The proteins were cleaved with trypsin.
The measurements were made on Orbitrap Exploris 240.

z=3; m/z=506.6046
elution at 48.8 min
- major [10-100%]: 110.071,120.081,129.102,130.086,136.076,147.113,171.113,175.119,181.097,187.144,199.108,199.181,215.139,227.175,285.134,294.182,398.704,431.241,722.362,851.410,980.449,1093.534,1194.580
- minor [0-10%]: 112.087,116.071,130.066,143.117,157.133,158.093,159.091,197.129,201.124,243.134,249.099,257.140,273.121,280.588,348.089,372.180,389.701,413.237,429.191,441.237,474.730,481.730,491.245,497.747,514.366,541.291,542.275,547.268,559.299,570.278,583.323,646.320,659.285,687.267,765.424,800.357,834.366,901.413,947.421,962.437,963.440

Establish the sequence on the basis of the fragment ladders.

In neutral form, the 3+ precursor at m/z 506.6046 has a mass of 1516.792 Da.

y ladder from the C-terminus, baseline water + proton = 19.018:
y1 147.113: +128.095 = K
y2 294.182: +147.069 = F
y3 431.241: +137.059 = H
y4 559.299: +128.058 = Q
y5 722.362: +163.063 = Y
y6 851.410: +129.048 = E
y7 980.449: +129.039 = E
y8 1093.534: +113.085 = L/I
y9 1194.580: +101.046 = T
Subtracting the last y ion from MH+: 323.22 = a gap that this step does not resolve

That gives <gap 323.22>TLEEYQHFK; these steps do not settle the rest. Any L could be I.

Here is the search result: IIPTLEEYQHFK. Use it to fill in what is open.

323.22 Da is IIP, whose residues add up to 323.221.
Whole peptide: calculated 1516.793 Da, measured 1516.792.

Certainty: 0.99
Ions assigned: 199.181 (a(2)), 110.071 (imm(H)), 171.113 (internal PT-CO), 120.081 (imm(F)), 136.076 (imm(Y)), 187.144 (internal TL-CO), 199.108 (internal PT), 181.097 (internal PT-H2O), 431.241 (y(3)), 980.449 (y(7)), 294.182 (y(2)), 129.102 (y(1)-H2O), 227.175 (b(2)), 1093.534 (y(8)), 147.113 (y(1)), 851.410 (y(6)), 215.139 (internal TL), 1194.580 (y(9)), 722.362 (y(5)), 285.134 (internal HF), 130.086 (y(1)-NH3), 542.275 (y(4)-NH3), 243.134 (internal LE), 197.129 (internal TL-H2O), 559.299 (y(4)), 257.140 (internal HF-CO), 441.237 (internal PTLE), 963.440 (y(7)-H2O+i), 646.320 (y(10)^2), 962.437 (y(7)-H2O), 429.191 (internal YQH), 570.278 (internal PTLEE), 372.180 (internal LEE), 547.268 (y(8)^2), 541.291 (y(4)-H2O)